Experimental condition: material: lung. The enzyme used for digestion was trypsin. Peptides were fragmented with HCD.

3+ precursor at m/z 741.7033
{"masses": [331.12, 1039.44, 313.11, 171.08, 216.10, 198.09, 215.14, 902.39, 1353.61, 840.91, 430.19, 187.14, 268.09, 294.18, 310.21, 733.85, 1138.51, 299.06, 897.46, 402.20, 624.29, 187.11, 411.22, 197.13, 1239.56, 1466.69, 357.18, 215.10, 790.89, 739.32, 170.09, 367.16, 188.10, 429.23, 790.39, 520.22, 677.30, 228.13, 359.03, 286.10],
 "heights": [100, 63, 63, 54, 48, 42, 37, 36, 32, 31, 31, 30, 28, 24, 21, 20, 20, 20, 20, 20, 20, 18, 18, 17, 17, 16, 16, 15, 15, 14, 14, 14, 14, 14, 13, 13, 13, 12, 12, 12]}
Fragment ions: 294.18 = y2 +FK, 624.29 = y5 +SDQ, 739.32 = y6 +D, 902.39 = y7 +Y, 1039.44 = y8 +H, 520.22 = y8²⁺, 1138.51 = y9 +V, 1239.56 = y10 +T, 1353.61 = y11 +N, 677.30 = y11²⁺, 1466.69 = y12 +L, 733.85 = y12²⁺, 790.39 = y13²⁺ +L, 840.91 = y14²⁺ +T, 897.46 = y15²⁺ +I, 216.10 = b2 +[Carbamidomethyl]-GT, 331.12 = b3 +D, 430.19 = b4 +V, 198.09 = b2-H2O, 313.11 = b3-H2O, 188.10 = a2, 402.20 = a4, 187.11 = int. DV-CO, 187.14 = int. IT-CO, 197.13 = int. IT-H2O, 215.10 = int. DV, 215.14 = int. IT, 228.13 = int. LN, 429.23 = int. TDVI, 790.89 = y13²⁺ isotope
Best match: [Carbamidomethyl]-GTDVITLLNTVHYDSDQFK - fair
Observed mass: 2222.088 Da